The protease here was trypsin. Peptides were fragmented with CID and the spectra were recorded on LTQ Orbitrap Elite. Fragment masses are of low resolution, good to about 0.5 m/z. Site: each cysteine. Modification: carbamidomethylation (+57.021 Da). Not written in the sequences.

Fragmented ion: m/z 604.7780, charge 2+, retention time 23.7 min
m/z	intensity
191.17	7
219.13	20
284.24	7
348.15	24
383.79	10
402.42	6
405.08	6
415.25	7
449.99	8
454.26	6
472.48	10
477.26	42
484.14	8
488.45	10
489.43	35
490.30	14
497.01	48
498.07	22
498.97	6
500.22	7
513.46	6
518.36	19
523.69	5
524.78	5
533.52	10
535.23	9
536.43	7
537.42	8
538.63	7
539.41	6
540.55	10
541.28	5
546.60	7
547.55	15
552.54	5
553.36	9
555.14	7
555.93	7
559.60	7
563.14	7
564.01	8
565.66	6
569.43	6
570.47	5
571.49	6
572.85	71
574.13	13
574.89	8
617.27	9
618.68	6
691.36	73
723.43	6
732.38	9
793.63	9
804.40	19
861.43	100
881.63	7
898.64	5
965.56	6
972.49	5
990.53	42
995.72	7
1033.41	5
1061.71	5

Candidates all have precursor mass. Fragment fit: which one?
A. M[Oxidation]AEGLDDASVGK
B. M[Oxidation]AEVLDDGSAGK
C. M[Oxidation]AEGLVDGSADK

Option C. Totals of matched b and y ions: 10 for A, 5 for B and 13 for C.

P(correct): 0.99
Interpreted peaks: 191.17 a2+, 219.13 b2+, 348.15 b3+, 405.08 b4+, 477.26 y5+, 500.22 b5-H2O+, 518.36 b5+, 617.27 b6+, 691.36 y7+, 732.38 b7+, 804.40 y8+, 861.43 y9+, 972.49 y10-H2O+, 990.53 y10+